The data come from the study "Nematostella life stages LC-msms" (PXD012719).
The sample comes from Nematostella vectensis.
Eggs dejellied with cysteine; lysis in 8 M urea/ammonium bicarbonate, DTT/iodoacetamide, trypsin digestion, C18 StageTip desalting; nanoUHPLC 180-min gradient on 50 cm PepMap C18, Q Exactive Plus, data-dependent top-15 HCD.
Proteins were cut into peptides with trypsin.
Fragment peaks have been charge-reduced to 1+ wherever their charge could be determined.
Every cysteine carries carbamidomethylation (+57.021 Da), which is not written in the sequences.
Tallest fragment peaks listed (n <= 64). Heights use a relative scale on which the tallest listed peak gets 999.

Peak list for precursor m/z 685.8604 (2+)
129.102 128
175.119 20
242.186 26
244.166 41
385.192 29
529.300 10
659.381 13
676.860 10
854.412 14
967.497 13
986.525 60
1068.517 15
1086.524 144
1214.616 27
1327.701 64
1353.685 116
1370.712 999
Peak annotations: y1 +R at 175.119, y6 at 659.381, y9 +PTE at 986.525, b3 +NNR at 385.192, b8 at 854.412, b9 +L at 967.497, prec-H2O 2+ at 676.860, prec at 1370.712
Suggested sequence: NNRPTEAALQTR
Confidence: fairly confident, 90%
PTMs: none
Monoisotopic mass: 1369.7062 Da
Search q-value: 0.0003
Source protein: Clathrin heavy chain (NEMVEDRAFT_v1g163153, A7RVC0)
Position in protein: 573-584
Organism: Nematostella vectensis
Precursor neutral mass: 1369.706 Da